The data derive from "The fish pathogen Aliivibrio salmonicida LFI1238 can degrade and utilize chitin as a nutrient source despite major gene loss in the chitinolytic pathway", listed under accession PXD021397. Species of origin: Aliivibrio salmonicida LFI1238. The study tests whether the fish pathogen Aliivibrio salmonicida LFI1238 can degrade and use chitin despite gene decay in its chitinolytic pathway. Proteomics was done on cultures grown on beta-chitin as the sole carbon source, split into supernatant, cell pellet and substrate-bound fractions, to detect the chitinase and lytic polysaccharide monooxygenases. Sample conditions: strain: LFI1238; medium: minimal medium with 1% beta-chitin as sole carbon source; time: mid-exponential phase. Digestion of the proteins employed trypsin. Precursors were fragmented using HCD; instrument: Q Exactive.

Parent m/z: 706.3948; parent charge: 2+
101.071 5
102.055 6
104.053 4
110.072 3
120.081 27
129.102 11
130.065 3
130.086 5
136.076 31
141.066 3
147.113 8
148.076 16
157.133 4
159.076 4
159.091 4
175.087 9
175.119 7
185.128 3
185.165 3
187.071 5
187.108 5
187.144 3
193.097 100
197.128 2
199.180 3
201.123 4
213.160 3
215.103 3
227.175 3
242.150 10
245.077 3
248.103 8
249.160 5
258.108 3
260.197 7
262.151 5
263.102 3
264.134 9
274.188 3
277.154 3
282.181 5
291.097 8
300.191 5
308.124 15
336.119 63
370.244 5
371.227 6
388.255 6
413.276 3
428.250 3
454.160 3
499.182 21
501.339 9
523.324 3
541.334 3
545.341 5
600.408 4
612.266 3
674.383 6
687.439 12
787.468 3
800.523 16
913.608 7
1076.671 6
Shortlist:
#1 [+57.0215]-YDYILSVLQLK: 70%
Observed mass: 1410.775 Da
Annotation: 147.113 y1 | 260.197 y2 | 388.255 y3 | 501.339 y4 | 600.408 y5 | 687.439 y6 | 800.523 y7 | 913.608 y8 | 1076.671 y9 | 336.119 b2 | 499.182 b3 | 612.266 b4 | 129.102 y1-H2O | 130.086 y1-NH3 | 370.244 y3-H2O | 371.227 y3-NH3 | 193.097 a1 | 308.124 a2 | 185.165 int VL-CO | 187.108 int SV | 199.180 int IL-CO | 201.123 int LS | 213.160 int VL | 227.175 int IL | 242.150 int LQ | 249.160 int YI-CO | 277.154 int YI | 282.181 int LSV-H2O | 300.191 int LSV | 413.276 int ILSV | 428.250 int SVLQ | 101.071 immonium Q | 136.076 immonium Y